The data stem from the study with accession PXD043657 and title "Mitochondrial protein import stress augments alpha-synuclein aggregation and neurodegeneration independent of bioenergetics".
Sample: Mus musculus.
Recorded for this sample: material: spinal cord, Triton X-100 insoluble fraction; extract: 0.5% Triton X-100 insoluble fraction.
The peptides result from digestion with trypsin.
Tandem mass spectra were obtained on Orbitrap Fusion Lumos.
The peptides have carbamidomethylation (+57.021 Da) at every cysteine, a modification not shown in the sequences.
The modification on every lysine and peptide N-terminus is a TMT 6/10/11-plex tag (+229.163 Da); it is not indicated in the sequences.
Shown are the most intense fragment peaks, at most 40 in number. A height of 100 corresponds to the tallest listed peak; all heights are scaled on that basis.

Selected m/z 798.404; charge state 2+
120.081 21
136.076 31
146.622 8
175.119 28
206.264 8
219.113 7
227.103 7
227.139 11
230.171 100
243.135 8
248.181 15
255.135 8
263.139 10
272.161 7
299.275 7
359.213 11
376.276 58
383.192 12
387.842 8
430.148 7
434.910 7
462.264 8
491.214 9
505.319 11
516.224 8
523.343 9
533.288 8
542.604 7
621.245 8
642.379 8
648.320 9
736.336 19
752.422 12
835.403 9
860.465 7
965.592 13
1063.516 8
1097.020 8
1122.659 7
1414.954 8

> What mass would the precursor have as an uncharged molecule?
1594.793 Da, the result of (m/z minus 1.00728) times 2.

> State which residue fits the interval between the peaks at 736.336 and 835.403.
Difference 99.067, in line with valine (V) (residue mass 99.068).

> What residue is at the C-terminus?
That is arginine (R).

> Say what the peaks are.
175.119	y1
533.288	y4
648.320	y5
860.465	y7
359.213	b1
736.336	b4
835.403	b5
1063.516	b7
120.081	imm F
230.171	cleaved tag

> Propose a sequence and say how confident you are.
EFDDVIDNIMR
Confidence: 0.99

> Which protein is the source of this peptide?
Transcription factor EB (Tfeb, Q9R210), residues 155 to 165.

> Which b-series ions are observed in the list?
b1, b4, b5 and b7.

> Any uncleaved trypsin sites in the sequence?
Missed sites: 0.